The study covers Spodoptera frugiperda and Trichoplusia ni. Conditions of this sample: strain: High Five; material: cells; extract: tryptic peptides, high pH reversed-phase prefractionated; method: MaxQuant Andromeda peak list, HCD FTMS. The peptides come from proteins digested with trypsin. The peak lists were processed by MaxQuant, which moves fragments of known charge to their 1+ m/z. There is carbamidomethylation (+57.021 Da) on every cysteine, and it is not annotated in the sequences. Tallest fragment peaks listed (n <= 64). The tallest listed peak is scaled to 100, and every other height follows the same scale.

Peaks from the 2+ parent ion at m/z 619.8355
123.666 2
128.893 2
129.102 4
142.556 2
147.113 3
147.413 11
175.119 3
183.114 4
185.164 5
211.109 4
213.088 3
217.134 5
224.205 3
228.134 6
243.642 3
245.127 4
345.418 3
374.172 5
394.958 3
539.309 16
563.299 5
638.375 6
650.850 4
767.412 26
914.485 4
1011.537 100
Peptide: LNPFEVHINR (confidence 99%)
Modifications: none; Formula: C56H87N17O15; Theoretical neutral mass: 1237.6568 Da; Error: -0.2 ppm; Explained intensity: 78%; Bonds covered: 7 of 9; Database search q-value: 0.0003; Order taken from the database: H7-N9
Assignments:
| m/z | ion |
|---|---|
| 1011.537 | y8+ |
| 767.412 | y6+ |
| 539.309 | y4+ |
| 638.375 | y5+ |
| 228.134 | b2+ |
| 217.134 | internal PF-CO |
| 563.299 | y9++ |
| 374.172 | internal PFE |
| 914.485 | y7+ |
| 245.127 | internal PF |
| 211.109 | b2-NH3+ |
| 175.119 | y1+ |